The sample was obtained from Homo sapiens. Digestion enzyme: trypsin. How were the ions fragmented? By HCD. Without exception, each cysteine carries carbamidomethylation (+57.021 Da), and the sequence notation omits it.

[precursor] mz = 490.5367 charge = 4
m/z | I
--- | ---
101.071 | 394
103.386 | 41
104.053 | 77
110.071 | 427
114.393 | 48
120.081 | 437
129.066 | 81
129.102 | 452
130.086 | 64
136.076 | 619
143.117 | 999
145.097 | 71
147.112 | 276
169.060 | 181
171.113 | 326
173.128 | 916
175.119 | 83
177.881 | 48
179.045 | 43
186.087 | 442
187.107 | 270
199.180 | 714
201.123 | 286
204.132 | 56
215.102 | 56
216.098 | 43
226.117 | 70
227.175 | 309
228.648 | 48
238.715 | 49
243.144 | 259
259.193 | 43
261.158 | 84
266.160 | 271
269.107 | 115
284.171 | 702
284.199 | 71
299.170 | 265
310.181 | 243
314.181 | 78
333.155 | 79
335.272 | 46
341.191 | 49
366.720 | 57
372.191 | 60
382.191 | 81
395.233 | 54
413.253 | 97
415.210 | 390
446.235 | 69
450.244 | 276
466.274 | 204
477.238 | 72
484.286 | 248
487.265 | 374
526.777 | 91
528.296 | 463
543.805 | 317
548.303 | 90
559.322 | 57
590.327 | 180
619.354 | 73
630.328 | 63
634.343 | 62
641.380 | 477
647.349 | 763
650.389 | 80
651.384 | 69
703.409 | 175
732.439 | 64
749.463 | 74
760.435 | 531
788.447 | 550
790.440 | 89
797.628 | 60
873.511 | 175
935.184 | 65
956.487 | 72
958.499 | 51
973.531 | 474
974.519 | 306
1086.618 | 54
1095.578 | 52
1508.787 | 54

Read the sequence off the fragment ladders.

At charge 4+, a precursor m/z of 490.5367 gives a neutral mass of 1958.118 Da.

y ions read from the C-terminal end; the starting point is water plus a proton (19.018):
y1 147.112: +128.094 = K
y2 284.171: +137.059 = H
y3 415.210: +131.039 = M
y4 528.296: +113.086 = L/I
y5 641.380: +113.084 = L/I
y6 788.447: +147.067 = F
y8 973.531: +185.084 = a gap that may be A + N, or G + Q (this step gives no order)
y9 1086.618: +113.087 = L/I
MH+ - last y ion: 872.51 = a gap (residues unknown)

b ladder as read from the N-terminus, with a proton (1.007) as the base:
b2 171.113: +170.106 = a gap that may be A + V, or G + L/I (this step gives no order)
b4 413.253: +242.140 = a gap that may be E + L/I, or K + N (this step gives no order)
b5 484.286: +71.033 = A
b6 647.349: +163.063 = Y
b7 760.435: +113.086 = L/I
b8 873.511: +113.076 = L/I

Putting the steps together: (170.106 Da)(242.140 Da)AYLLL(185.084 Da)FLLMHK. This is not a full sequence. Mass does not tell L from I, so L stands for either.

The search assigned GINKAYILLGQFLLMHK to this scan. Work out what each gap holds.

GI accounts for the 170.106 gap (calc. 170.106).
NK accounts for the 242.140 gap (calc. 242.138).
GQ accounts for the 185.084 gap (calc. 185.080).
Peptide mass: 1958.118 Da (calculated).

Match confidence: 0.99
Annotation:
mz,ion
101.071,Q immonium
104.053,M immonium
110.071,H immonium
120.081,F immonium
129.102,y_1-H2O
130.086,y_1-NH3
136.076,Y immonium
143.117,a_2
147.112,y_1
171.113,b_2
186.087,internal GQ
199.180,internal IL-CO
227.175,internal IL
243.144,internal NK
261.158,internal FL
266.160,y_2-H2O
269.107,internal MH
284.171,y_2
284.199,internal LLG
299.170,internal LGQ
314.181,internal NKA
333.155,internal GQF
382.191,internal LMH
395.233,b_4-H2O
413.253,b_4
415.210,y_3
450.244,y_7-NH3++
466.274,b_5-H2O
484.286,b_5
487.265,y_8++
528.296,y_4
543.805,y_9++
619.354,a_6
630.328,b_6-NH3
641.380,y_5
647.349,b_6
732.439,a_7
760.435,b_7
788.447,y_6
873.511,b_8
956.487,y_8-NH3
973.531,y_8
1086.618,y_9